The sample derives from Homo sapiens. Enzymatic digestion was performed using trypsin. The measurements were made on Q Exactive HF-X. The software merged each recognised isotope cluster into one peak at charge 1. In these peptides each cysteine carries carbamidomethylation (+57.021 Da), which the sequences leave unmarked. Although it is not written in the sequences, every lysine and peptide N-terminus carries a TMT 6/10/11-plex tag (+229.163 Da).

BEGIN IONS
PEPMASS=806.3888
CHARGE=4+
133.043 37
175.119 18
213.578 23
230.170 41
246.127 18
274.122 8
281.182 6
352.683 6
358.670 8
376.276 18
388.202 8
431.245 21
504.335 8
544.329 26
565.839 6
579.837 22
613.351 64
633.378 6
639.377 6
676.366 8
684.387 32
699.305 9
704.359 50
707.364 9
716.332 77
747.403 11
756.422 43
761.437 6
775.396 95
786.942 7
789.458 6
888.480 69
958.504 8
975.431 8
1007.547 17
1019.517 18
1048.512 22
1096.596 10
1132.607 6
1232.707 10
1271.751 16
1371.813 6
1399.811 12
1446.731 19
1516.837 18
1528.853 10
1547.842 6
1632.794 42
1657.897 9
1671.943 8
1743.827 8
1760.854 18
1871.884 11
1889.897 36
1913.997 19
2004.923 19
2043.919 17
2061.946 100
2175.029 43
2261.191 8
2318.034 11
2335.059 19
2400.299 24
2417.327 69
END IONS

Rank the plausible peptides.
1. SNLCALCIGDEQGENKCVPNSNER, 99%

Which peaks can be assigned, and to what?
{"133.043": "Imm-C(cam)", "175.119": "y1+", "230.170": "tag ion", "246.127": "int LC-CO", "274.122": "int LC", "358.670": "y6++", "431.245": "b2+", "544.329": "b3+", "676.366": "a4+", "699.305": "y6-NH3+", "704.359": "b4+", "716.332": "y6+", "747.403": "a5+", "775.396": "b5+", "888.480": "b6+", "975.431": "y8+", "1048.512": "b7+", "1446.731": "y10+", "1632.794": "y12+", "1743.827": "y13-NH3+", "1760.854": "y13+", "1871.884": "y14-H2O+", "1889.897": "y14+", "2004.923": "y15+", "2043.919": "y16-H2O+", "2061.946": "y16+", "2175.029": "y17+", "2318.034": "y18-NH3+", "2335.059": "y18+"}

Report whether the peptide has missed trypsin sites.
Yes, 1; the enzyme did not cut after K16.

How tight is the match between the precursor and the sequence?
Theory gives m/z 806.3890; the error is then -0.3 ppm.

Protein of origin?
Lactotransferrin (LTF, P02788), residues 520 to 543.

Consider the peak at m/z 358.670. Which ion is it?
m/z 358.670: y6++, the last 6 residues (PNSNER), charge 2+.